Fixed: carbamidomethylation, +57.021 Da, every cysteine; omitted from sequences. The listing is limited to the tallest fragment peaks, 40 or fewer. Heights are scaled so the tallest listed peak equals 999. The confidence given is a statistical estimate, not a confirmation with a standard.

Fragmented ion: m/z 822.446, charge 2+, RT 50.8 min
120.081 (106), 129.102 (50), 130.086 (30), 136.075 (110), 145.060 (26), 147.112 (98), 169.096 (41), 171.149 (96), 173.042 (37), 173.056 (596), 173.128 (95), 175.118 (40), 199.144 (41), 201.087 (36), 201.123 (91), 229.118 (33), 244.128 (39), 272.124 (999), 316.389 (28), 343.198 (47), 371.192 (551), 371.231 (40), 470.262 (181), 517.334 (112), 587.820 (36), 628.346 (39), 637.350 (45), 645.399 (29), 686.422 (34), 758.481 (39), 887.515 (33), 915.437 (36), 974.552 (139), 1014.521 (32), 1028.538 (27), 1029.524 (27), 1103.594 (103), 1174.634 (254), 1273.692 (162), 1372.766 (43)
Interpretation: (+43.01)-EVVVAESELQKELK
Chance of being right: 99%
Other possibilities: none in contention
Matched intensity: 84%
Backbone bonds with an ion: 11 of 13
From protein: Protein DPCD (DPCD, Q9BVM2)
Protein positions: 175-188
Protein's organism: Homo sapiens
Residues the ladder does not order: K11-L13
Fragment assignments:
y1+ 147.112
y4+ 517.334
y5+ 645.399
y6+ 758.481
y7+ 887.515
y8+ 974.552
y9+ 1103.594
y10+ 1174.634
y10++ 587.820
y11+ 1273.692
y11++ 637.350
y12+ 1372.766
b1+ 173.056
b2+ 272.124
b3+ 371.192
b4+ 470.262
y1-H2O+ 129.102
y1-NH3+ 130.086
y3-H2O+ 371.231
y11-H2O++ 628.346
a1+ 145.060
a2+ 244.128
a3+ 343.198
VV-CO internal 171.149
VV internal 199.144
AE internal 201.087

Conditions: The material is from Homo sapiens. Recorded for this sample: material: lung tissue; clinical group: lung squamous cell carcinoma tumor; method: label-free LC-MS/MS, Q Exactive, basic reversed-phase fractionation; fraction: bRPLC fraction 02. The sample was digested using trypsin. Fragmentation was done with HCD.